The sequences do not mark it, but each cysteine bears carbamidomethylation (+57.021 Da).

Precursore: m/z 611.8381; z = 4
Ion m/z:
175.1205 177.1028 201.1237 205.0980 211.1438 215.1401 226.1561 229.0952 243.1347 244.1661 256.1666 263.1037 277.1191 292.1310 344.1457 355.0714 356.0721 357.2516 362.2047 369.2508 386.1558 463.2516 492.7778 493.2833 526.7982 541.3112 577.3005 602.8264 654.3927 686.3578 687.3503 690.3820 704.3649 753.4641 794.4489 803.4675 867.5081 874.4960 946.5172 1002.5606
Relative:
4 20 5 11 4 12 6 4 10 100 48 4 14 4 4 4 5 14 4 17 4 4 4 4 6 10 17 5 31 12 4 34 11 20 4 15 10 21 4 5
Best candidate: GRLDVLVNNAYAGVQAILNTTNK, confident, 99%
Mass error: +2.0 ppm
Bond coverage: 12 of 22
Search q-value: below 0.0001
Precursor neutral mass: 2443.323 Da
Stretches of unproven order: G1-V5, N9-A10, Y11-V14, T21-K23
Identified fragments:
362.2047	y3
463.2516	y4
577.3005	y5
690.3820	y6
803.4675	y7
874.4960	y8
1002.5606	y9
541.3112	b5
654.3927	b6
753.4641	b7
867.5081	b8
526.7982	b10++
492.7778	y9-H2O++
292.1310	int(YAG)
493.2833	y9-H2O++ iso1

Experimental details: This sample is of Mus musculus origin. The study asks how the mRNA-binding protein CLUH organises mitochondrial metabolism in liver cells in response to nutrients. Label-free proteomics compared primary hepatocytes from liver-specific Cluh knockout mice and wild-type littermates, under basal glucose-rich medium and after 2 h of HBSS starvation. Enzymatic digestion was performed using trypsin. Note that the data were acquired on Q Exactive with HCD fragmentation.